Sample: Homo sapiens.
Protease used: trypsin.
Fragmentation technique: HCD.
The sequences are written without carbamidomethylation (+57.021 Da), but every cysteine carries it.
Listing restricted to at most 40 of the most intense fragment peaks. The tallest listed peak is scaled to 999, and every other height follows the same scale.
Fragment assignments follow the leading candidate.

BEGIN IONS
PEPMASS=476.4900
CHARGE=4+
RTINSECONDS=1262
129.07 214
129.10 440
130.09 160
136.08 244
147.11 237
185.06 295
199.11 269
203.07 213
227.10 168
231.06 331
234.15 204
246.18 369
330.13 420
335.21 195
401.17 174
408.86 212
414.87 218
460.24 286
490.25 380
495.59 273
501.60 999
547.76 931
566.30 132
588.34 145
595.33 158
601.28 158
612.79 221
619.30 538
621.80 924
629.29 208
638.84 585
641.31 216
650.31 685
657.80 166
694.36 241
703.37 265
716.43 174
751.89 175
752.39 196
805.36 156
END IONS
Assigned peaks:
| m/z | ion |
|---|---|
| 501.60 | y14+++ |
| 638.84 | y12++ |
| 129.10 | y1-H2O |
| 330.13 | b3 |
| 231.06 | b2 |
| 460.24 | y4 |
| 703.37 | y13++ |
| 694.36 | y13-H2O++ |
| 147.11 | y1 |
| 203.07 | a2 |
| 234.15 | y2 |
| 752.39 | y14++ 13C |
| 751.89 | y14++ |
| 716.43 | y6 |
| 401.17 | b4 |
| 130.09 | y1-NH3 |
| 595.33 | y11++ |
| 588.34 | y5 |
Sequence: DDVAPESGDTTVKKPESK
How sure: 99%
Other contenders: none
Monoisotopic mass: 1901.9218 Da
Error: +4.8 ppm
Bonds covered: 11 of 17
Protein match: Ribosomal L1 domain-containing protein 1 (RSL1D1, O76021)
Neutral mass: 1901.931 Da